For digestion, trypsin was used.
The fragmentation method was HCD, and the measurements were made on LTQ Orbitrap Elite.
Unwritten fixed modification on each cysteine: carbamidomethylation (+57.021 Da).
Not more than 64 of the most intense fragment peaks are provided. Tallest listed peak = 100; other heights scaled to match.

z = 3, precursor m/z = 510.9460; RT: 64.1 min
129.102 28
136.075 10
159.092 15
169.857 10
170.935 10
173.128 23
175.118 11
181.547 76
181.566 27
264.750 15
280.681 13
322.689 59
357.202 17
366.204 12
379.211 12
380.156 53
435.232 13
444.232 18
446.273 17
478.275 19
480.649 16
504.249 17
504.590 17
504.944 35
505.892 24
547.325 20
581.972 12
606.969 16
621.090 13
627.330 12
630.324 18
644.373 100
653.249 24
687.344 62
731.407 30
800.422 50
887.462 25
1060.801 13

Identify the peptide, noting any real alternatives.
SRDTGLGLSPTASLR [high]

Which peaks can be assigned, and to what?
y1 (175.118); y6(2+) (322.689); y7-18(2+) (357.202); y7(2+) (366.204); b9-18(2+) (435.232); b9(2+) (444.232); y4 (446.273); precursor-18(3+) (504.944); y5 (547.325); b6 (630.324); y6 (644.373); b7 (687.344); y7 (731.407); b8 (800.422); b9 (887.462)

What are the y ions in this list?
y1, y4, y5, y6 and y7.

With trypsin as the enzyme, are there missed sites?
It contains 1, located after R2.

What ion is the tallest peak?
You are looking at y6 at m/z 644.373, which corresponds to the last 6 residues (PTASLR), charge 1+.

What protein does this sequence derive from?
Alpha-2-macroglobulin (A2M, Q7SIH1, Bos taurus), residues 775 to 789.